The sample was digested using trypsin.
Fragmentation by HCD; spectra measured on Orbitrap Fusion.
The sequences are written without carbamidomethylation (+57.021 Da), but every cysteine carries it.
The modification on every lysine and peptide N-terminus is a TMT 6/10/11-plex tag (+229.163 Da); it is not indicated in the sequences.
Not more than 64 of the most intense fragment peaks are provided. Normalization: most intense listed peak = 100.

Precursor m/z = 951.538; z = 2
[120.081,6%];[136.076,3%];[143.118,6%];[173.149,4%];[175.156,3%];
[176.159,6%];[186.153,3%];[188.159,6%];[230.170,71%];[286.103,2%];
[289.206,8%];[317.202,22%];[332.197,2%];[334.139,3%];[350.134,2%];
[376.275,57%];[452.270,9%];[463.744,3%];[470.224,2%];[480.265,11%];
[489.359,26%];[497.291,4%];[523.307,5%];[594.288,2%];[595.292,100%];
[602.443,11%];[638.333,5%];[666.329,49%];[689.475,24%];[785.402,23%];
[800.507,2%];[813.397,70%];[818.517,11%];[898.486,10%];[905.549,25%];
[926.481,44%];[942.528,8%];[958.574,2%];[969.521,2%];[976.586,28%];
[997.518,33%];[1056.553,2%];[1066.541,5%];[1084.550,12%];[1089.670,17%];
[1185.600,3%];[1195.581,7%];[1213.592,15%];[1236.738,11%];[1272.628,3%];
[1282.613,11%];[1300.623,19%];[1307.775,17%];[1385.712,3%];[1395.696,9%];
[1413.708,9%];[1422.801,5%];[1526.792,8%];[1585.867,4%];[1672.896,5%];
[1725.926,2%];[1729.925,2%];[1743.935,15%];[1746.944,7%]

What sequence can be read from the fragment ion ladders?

Converting the precursor at m/z 951.538 (2+) to neutral mass gives 1901.061 Da.

We read the y series from the C-terminus, starting from water plus a proton (19.018):
y1 376.275: +357.257 = K(+229.16)
y2 489.359: +113.084 = L/I
y3 602.443: +113.084 = L/I
y4 689.475: +87.032 = S
y5 818.517: +129.042 = E
y6 905.549: +87.032 = S
y7 976.586: +71.037 = A
y8 1089.670: +113.084 = L/I
y9 1236.738: +147.068 = F
y10 1307.775: +71.037 = A
y11 1422.801: +115.026 = D
y12 1585.867: +163.066 = Y
Step from the final y ion to the whole peptide (MH+): 316.20 = S with the terminal +229.16

b-ion ladder, read starting at the N-terminus, from a single proton (1.007):
b1 317.202: +316.195 = S with the terminal +229.16
b2 480.265: +163.063 = Y
b3 595.292: +115.027 = D
b4 666.329: +71.037 = A
b5 813.397: +147.068 = F
b6 926.481: +113.084 = L/I
b7 997.518: +71.037 = A
b8 1084.550: +87.032 = S
b9 1213.592: +129.042 = E
b10 1300.623: +87.031 = S
b11 1413.708: +113.085 = L/I
b12 1526.792: +113.084 = L/I
Final b -> MH+ less water: 357.27 = K(+229.16)

SYDAFLASESLIK matches; calculated mass 1901.055 Da. These steps cannot tell L from I.

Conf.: 99%
What each peak is:
mz,ion
595.292,b3+
230.170,intact tag
813.397,b5+
376.275,y1+
666.329,b4+
926.481,b6+
997.518,b7+
976.586,y7+
489.359,y2+
905.549,y6+
689.475,y4+
785.402,a5+
317.202,b1+
1300.623,b10+
1089.670,y8+
1307.775,y10+
1213.592,b9+
1084.550,b8+
480.265,b2+
602.443,y3+
1282.613,b10-H2O+
1236.738,y9+
818.517,y5+
898.486,a6+
452.270,a2+
1395.696,b11-H2O+
1413.708,b11+
289.206,a1+
942.528,precursor-H2O++
1526.792,b12+
1195.581,b9-H2O+
120.081,F immonium
638.333,a4+
1422.801,y11+
1066.541,b8-H2O+
1585.867,y12+
1185.600,a9+
1385.712,a11+
334.139,internal DAF
136.076,Y immonium
1272.628,a10+
332.197,internal AFL
969.521,a7+
958.574,y7-H2O+
350.134,internal YDA
1056.553,a8+
800.507,y5-H2O+